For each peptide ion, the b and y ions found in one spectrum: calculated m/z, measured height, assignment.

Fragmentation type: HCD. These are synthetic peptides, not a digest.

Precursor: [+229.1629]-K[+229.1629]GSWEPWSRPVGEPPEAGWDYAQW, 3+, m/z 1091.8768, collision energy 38
205.097,24 y1+
294.218,2 b1++
322.728,1 b2++
333.156,15 y2+
366.244,9 b3++
404.193,2 y3+
459.284,10 b4++
523.805,54 b5++
567.256,1 y4+
572.332,16 b6++
587.428,33 b1+
644.450,9 b2+
665.371,5 b7++
708.887,5 b8++
731.482,10 b3+
786.938,24 b9++
835.464,4 b10++
884.999,10 b11++
913.509,12 b12++
917.561,11 b4+
978.031,100 b13++
1026.557,12 b14++
1046.604,47 b5+
1075.083,2 b15++
1139.605,38 b16++
1175.123,15 b17++
1203.634,35 b18++
1296.674,3 b19++
1319.569,4 y11+
1329.736,3 b7+
1354.187,42 b20++
1435.719,4 b21++
1572.869,1 b9+
1955.054,2 b13+

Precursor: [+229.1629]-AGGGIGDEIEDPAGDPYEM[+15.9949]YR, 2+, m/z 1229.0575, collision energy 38
175.119,27 y1+
301.207,43 b1+
338.182,17 y2+
358.229,23 b2+
415.250,23 b3+
472.272,47 b4+
485.218,7 y3+
585.356,33 b5+
642.377,13 b6+
757.404,100 b7+
874.376,50 y6+
886.447,50 b8+
999.531,17 b9+
1128.573,17 b10+
1214.515,13 y10+
1243.600,83 b11+
1583.739,13 b15+

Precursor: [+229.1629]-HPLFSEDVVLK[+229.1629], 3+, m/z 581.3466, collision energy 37
232.645,3 b2++
289.187,22 b3++
362.721,18 b4++
367.229,70 b1+
376.276,66 y1+
406.237,10 b5++
464.282,7 b2+
470.758,7 b6++
489.360,100 y2+
528.272,67 b7++
577.366,41 b3+
577.806,2 b8++
588.428,57 y3+
687.497,11 y4+
724.434,16 b4+
802.524,10 y5+
811.466,4 b5+
931.566,3 y6+
940.509,3 b6+
1018.598,3 y7+
1055.536,31 b7+
1154.604,4 b8+
1165.667,1 y8+

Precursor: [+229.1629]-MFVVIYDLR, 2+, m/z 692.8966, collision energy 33
175.119,9 y1+
288.203,100 y2+
361.211,9 b1+
508.279,7 b2+
607.348,13 b3+
679.377,1 y5+
706.416,15 b4+
778.446,3 y6+
819.500,11 b5+
877.514,2 y7+
982.563,3 b6+
1024.583,5 y8+
1097.590,34 b7+

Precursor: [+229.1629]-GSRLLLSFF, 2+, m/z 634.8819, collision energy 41
166.086,78 y1+
287.192,14 b1+
313.155,72 y2+
322.208,39 b4++
374.224,14 b2+
378.750,64 b5++
435.292,33 b6++
478.808,100 b7++
530.325,17 b3+
552.342,33 b8++
643.409,11 b4+
756.493,28 b5+
869.577,17 b6+
956.609,19 b7+
982.572,8 y8+

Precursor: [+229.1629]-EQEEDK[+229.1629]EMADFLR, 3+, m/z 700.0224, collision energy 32
435.271,50 y3+
619.842,50 y8++
673.846,20 b7++
832.398,100 b10++
860.383,20 b5+
905.932,20 b11++
962.474,20 b12++

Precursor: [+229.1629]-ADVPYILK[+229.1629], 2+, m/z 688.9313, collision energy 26
301.207,15 b1+
376.276,28 y1+
416.234,95 b2+
431.784,2 y5++
489.360,16 y2+
515.303,100 b3+
602.444,8 y3+
612.355,4 b4+
765.507,6 y4+
775.419,6 b5+
862.560,99 y5+
888.503,12 b6+
961.628,47 y6+
1001.587,13 b7+
1076.655,12 y7+

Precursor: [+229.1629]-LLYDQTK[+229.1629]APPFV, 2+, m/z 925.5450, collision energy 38
265.155,9 y2+
343.254,49 b1+
362.207,28 y3+
456.338,33 b2+
459.260,100 y4+
619.402,10 b3+
660.900,57 b7++
696.419,51 b8++
734.429,34 b4+
744.945,11 b9++
862.487,8 b5+
867.006,4 b11++
887.555,3 y6+
963.535,7 b6+
988.603,2 y7+
1116.661,4 y8+
1231.688,1 y9+
1320.793,10 b7+
1391.830,8 b8+
1394.752,2 y10+
1507.836,1 y11+

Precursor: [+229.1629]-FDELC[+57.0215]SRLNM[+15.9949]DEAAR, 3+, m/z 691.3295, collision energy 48
175.119,100 y1+
246.156,10 y2+
317.193,32 y3+
377.239,17 b1+
446.236,50 y4+
492.266,59 b2+
561.263,9 y5+
569.282,7 b7++
621.308,57 b3+
625.824,2 b8++
682.845,2 b9++
734.392,18 b4+
894.423,5 b5+
981.455,4 b6+

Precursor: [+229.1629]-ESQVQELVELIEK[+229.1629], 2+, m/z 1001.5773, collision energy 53
359.213,99 b1+
376.276,23 y1+
446.245,72 b2+
505.318,11 y2+
574.303,100 b3+
618.402,4 y3+
673.372,31 b4+
731.486,2 y4+
801.430,27 b5+
930.473,21 b6+
1043.557,4 b7+

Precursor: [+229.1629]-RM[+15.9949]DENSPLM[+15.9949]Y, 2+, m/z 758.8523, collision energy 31
182.081,9 y1+
329.117,56 y2+
386.271,7 b1+
442.201,5 y3+
446.213,7 b5++
489.729,26 b6++
538.256,23 b7++
539.253,49 y4+
594.798,100 b8++
626.285,14 y5+
648.334,28 b3+
668.315,56 b9++
777.376,7 b4+
891.419,14 b5+
978.451,37 b6+
1188.588,30 b8+

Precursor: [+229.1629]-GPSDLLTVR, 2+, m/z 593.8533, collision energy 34
175.119,50 y1+
274.187,5 y2+
287.192,21 b1+
375.235,4 y3+
450.761,1 y8++
471.276,3 b3+
586.303,100 b4+
601.403,94 y5+
699.387,26 b5+
716.430,2 y6+
803.462,1 y7+
812.472,25 b6+
900.515,14 y8+
913.519,18 b7+
1012.588,12 b8+